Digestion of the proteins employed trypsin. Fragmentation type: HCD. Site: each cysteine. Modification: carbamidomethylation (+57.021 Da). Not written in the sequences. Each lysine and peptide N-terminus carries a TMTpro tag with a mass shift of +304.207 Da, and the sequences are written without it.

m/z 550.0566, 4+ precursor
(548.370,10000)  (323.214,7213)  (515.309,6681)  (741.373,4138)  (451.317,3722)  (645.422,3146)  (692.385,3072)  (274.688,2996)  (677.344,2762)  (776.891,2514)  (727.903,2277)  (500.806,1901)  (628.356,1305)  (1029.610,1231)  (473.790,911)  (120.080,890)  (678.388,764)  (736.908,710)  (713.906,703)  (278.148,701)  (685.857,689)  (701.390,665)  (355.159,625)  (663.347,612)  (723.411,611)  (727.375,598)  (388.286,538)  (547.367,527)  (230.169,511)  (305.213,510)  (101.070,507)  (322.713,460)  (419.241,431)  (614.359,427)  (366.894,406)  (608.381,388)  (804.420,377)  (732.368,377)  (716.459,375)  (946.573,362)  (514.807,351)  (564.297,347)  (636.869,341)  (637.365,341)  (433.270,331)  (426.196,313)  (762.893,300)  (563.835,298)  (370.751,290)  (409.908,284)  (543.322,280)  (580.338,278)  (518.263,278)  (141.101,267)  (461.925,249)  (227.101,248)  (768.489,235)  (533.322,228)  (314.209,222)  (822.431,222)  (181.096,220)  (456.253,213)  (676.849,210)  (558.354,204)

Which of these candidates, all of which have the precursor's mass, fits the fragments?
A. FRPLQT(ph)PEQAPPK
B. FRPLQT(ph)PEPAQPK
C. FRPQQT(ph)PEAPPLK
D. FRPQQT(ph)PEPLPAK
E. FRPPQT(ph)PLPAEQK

Answer A: FRPLQT(ph)PEQAPPK.

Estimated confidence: 0.99
Labelled peaks:
* 451.317 = y1+
* 548.370 = y2+
* 274.688 = y2++
* 645.422 = y3+
* 323.214 = y3++
* 716.459 = y4+
* 608.381 = b2+
* 946.573 = b5+
* 473.790 = b5++
* 564.297 = b6++
* 677.344 = b8++
* 741.373 = b9++
* 776.891 = b10++
* 1029.610 = b6-H3PO4+
* 515.309 = b6-H3PO4++
* 563.835 = b7-H3PO4++
* 628.356 = b8-H3PO4++
* 692.385 = b9-H3PO4++
* 732.368 = b9-H2O++
* 727.903 = b10-H3PO4++
* 227.101 = internal PE
* 355.159 = internal PEQ
* 426.196 = internal PEQA
* 101.070 = Imm-Q
* 120.080 = Imm-F
* 305.213 = whole tag